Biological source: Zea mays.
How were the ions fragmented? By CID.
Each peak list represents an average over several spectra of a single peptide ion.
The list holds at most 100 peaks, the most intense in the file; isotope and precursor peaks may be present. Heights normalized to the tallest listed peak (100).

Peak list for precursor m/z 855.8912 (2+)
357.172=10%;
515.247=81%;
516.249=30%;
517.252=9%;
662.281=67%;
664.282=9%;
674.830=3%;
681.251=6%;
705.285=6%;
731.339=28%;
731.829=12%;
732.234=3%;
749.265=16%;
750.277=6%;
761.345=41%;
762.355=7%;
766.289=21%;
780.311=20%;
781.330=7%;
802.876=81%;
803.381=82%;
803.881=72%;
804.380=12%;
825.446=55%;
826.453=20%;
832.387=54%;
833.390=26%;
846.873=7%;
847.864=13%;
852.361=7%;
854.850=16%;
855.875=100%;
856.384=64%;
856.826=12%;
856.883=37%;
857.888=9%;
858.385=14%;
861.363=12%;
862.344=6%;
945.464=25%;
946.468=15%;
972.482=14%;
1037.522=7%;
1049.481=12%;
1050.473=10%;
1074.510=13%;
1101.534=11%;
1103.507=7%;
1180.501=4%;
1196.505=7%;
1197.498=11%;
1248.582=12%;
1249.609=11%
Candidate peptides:
  SYASNNELAVM[Oxidation]PQDR (90%)
Elemental formula: C70H111N21O27S
Matched intensity: 55%
Bond coverage: 6 of 14
Order not fixed by the main ion series: S1-N6, P12-R15
Assignments: internal NEL at 357.17 | y4 at 515.25 | y4 iso1 at 516.25 | y4 iso2 at 517.25 | y5 at 662.28 | b7-NH3 at 749.27 | b7-NH3 iso1 at 750.28 | y6 at 761.35 | y6 iso1 at 762.36 | b7 at 766.29 | y7 at 832.39 | y7 iso1 at 833.39 | parent-H2O(2+) at 846.87 | parent(2+) at 855.88 | parent(2+) iso1 at 856.38 | parent(2+) iso2 at 856.88 | b8-H2O at 861.36 | b8-NH3 at 862.34 | y8 at 945.46 | y8 iso1 at 946.47 | b10 at 1049.48 | b10 iso1 at 1050.47 | y9 at 1074.51 | b11 at 1196.51